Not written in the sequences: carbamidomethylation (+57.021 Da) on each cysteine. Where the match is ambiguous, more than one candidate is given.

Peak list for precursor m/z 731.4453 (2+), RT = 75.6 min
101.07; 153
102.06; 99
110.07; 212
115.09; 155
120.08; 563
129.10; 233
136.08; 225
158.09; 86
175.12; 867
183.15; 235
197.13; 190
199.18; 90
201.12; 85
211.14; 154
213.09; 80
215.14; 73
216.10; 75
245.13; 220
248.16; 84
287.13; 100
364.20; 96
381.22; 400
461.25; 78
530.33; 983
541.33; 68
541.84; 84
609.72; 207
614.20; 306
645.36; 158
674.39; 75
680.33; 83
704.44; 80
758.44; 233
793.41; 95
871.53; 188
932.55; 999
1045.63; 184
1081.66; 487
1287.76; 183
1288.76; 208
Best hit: [Gln->pyro-Glu]-QLRPLLLDLLER
Estimated confidence: 0.99
Competing matches: -
Mods: cyclisation to pyroglutamate on the N-terminus | Monoisotopic mass: 1460.8715 Da | Mass error: +3.1 ppm | Share of listed intensity explained: 69% | Bonds covered: 7 of 11 | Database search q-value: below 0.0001 | Organism: Homo sapiens | Measured neutral mass: 1460.876 Da | Order taken from the database: Q1-R3, P4-L5, L10-E11
Peak labels:
101.07; 153 immonium Q
102.06; 99 immonium E
110.07; 212 n/a
115.09; 155 n/a
120.08; 563 n/a
129.10; 233 n/a
136.08; 225 n/a
158.09; 86 y1-NH3+
175.12; 867 y1+
183.15; 235 int PL-CO
197.13; 190 a2+
199.18; 90 n/a
201.12; 85 n/a
211.14; 154 int PL
213.09; 80 n/a
215.14; 73 n/a
216.10; 75 n/a
245.13; 220 n/a
248.16; 84 n/a
287.13; 100 y2-NH3+
364.20; 96 b3-NH3+
381.22; 400 b3+
461.25; 78 b4-NH3+
530.33; 983 y4+
541.33; 68 y9++
541.84; 84 y9++ iso1
609.72; 207 n/a
614.20; 306 n/a
645.36; 158 y5+
674.39; 75 n/a
680.33; 83 n/a
704.44; 80 b6+
758.44; 233 y6+
793.41; 95 n/a
871.53; 188 y7+
932.55; 999 b8+
1045.63; 184 b9+
1081.66; 487 y9+
1287.76; 183 b11+
1288.76; 208 b11+ iso1

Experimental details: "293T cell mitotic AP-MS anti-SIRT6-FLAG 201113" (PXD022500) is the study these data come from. Biological source: Homo sapiens. Sample conditions: strain: HEK293T; material: cells; treatment: paclitaxel (mitotic arrest); time: mitosis; medium: DMEM with 10% fetal bovine serum; extract: anti-FLAG immunoprecipitation, in-gel digest. Proteins were subjected to digestion with trypsin. Peptides were fragmented with HCD and the spectra were recorded on Q Exactive HF.